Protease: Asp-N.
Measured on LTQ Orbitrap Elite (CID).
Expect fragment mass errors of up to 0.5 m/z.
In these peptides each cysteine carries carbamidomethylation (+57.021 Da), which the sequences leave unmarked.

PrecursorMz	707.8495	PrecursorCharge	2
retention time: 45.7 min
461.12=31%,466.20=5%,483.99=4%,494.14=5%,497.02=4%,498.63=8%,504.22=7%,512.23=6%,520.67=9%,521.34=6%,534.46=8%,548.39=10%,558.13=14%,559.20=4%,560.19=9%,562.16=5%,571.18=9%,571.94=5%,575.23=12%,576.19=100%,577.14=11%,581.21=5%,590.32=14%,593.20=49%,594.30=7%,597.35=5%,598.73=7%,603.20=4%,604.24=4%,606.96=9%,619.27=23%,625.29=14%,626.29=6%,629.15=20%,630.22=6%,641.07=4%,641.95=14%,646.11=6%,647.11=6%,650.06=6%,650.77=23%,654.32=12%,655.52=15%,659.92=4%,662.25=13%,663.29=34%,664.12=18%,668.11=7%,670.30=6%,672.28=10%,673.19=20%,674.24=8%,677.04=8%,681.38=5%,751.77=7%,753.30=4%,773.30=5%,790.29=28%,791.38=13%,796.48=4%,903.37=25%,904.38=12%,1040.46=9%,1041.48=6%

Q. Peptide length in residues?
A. 13 residues in total.

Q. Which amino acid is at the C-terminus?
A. A, alanine.

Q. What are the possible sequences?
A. DSATHLQSRVTEA (confidence 99%)

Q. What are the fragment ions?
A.
- b5-H2O, 494.14
- y9 2+, 520.67
- b10 2+, 548.39
- y10 2+, 571.18
- y5, 575.23
- y11 2+, 606.96
- b6, 625.29
- b6 isotope, 626.29
- y6, 662.25
- b12 2+, 663.29
- b7, 753.30
- y7-NH3, 773.30
- y7, 790.29
- y7 isotope, 791.38
- y8, 903.37
- y8 isotope, 904.38
- y9, 1040.46
- y9 isotope, 1041.48

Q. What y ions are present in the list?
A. y5, y6, y7, y8, y9, y10 and y11.

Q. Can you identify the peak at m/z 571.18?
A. m/z 571.18 is identified as y10 2+, representing the last 10 residues (THLQSRVTEA), charge 2+.

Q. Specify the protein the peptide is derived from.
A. Large ribosomal subunit protein mL46 (mrpl17, O94398), residues 127 to 139.